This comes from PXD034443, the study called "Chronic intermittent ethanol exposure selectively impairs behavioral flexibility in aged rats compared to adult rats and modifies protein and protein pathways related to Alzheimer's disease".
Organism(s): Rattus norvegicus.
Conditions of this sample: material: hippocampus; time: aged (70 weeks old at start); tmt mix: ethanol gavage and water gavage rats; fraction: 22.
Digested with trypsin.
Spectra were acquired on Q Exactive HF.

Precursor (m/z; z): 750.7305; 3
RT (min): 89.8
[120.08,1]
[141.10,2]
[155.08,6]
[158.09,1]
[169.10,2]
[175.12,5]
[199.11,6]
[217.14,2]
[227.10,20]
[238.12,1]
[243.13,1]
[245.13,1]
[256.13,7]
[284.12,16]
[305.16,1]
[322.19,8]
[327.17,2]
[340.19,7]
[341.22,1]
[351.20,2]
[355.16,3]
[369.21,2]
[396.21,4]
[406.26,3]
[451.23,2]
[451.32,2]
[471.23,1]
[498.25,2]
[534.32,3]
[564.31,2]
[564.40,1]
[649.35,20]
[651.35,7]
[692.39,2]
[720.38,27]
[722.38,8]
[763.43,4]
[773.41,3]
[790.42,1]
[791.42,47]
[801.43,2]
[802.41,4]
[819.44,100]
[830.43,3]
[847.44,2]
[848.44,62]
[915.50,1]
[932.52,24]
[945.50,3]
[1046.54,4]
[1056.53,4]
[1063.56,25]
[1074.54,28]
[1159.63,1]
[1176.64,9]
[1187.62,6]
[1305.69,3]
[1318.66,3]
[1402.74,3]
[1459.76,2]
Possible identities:
1. (tmtpro)-TQDAAGPELMLPASIEFR - almost certain, 99%
Mods: a TMTpro tag on the N-terminus
Elemental formula: C93[13C]7H161N23[15N]2O31S
Theoretical neutral mass: 2249.1687 Da
Precursor mass error: +0.4 ppm
Bond coverage: 17 of 17
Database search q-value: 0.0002
Observed mass: 2249.170 Da
Peak annotations:
[120.08,1] immonium F
[141.10,2] internal-PA-CO
[155.08,6] internal-GP
[158.09,1] y1-NH3
[169.10,2] internal-PA
[175.12,5] y1
[199.11,6] internal-PE-CO
[217.14,2] internal-LM-CO
[227.10,20] internal-PE
[238.12,1] internal-PAS-H2O
[243.13,1] internal-EL
[245.13,1] internal-LM
[256.13,7] internal-PAS
[284.12,16] internal-GPE
[305.16,1] y2-NH3
[322.19,8] y2
[327.17,2] ?
[340.19,7] internal-PEL
[341.22,1] ?
[351.20,2] ?
[355.16,3] internal-AGPE
[369.21,2] internal-LPAS
[396.21,4] ?
[406.26,3] b1
[451.23,2] y3
[451.32,2] ?
[471.23,1] internal-PELM
[498.25,2] internal-PASIE
[534.32,3] b2
[564.31,2] y4
[564.40,1] ?
[649.35,20] b3
[651.35,7] y5
[692.39,2] a4
[720.38,27] b4
[722.38,8] y6
[763.43,4] a5
[773.41,3] b5-H2O
[790.42,1] ?
[791.42,47] b5
[801.43,2] y15^2
[802.41,4] y7-NH3
[819.44,100] y7
[830.43,3] b6-H2O
[847.44,2] ?
[848.44,62] b6
[915.50,1] y8-NH3
[932.52,24] y8
[945.50,3] b7
[1046.54,4] y9-NH3
[1056.53,4] b8-H2O
[1063.56,25] y9
[1074.54,28] b8
[1159.63,1] y10-NH3
[1176.64,9] y10
[1187.62,6] b9
[1305.69,3] y11
[1318.66,3] b10
[1402.74,3] y12
[1459.76,2] y13